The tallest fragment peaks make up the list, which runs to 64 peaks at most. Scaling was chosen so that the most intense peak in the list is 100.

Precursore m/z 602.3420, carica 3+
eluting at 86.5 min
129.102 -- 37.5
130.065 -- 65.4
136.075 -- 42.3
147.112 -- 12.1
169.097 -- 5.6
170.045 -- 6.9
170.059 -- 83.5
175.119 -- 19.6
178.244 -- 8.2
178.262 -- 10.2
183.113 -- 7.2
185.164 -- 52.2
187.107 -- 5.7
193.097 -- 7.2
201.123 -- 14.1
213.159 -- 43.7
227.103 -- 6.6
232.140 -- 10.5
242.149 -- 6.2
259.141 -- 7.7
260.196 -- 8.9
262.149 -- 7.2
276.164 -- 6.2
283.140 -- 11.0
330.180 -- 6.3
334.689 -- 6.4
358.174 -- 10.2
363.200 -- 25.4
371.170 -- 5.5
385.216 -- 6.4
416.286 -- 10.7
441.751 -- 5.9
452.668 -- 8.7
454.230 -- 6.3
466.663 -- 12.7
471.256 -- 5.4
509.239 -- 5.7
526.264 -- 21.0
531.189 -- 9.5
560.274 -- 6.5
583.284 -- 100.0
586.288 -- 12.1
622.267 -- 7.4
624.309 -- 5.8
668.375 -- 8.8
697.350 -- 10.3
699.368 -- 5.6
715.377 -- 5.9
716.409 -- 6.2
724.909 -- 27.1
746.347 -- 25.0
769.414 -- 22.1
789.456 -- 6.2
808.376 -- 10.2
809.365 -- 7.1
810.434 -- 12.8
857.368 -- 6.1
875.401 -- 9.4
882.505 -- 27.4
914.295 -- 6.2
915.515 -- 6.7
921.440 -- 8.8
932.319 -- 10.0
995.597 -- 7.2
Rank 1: DLKPENLLLTHDGVLK
Chance of being right: 0.99
Mods: none
Elemental formula: C81H137N21O25
Cleavages seen: 9 of 15
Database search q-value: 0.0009
Fragment matches: {"129.102": "y(1)-H2O", "147.112": "y(1)", "201.123": "a(2)", "260.196": "y(2)", "334.689": "y(6)++", "385.216": "y(7)++", "416.286": "y(4)", "441.751": "y(8)++", "668.375": "y(6)", "697.350": "b(6)", "715.377": "b(13)-NH3++", "724.909": "y(13)++", "769.414": "y(7)", "810.434": "b(7)", "882.505": "y(8)", "995.597": "y(9)"}

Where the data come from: Sample conditions: organism: Saccharomyces cerevisiae. Proteins were cut into peptides with trypsin. The technique used to fragment the peptides was HCD.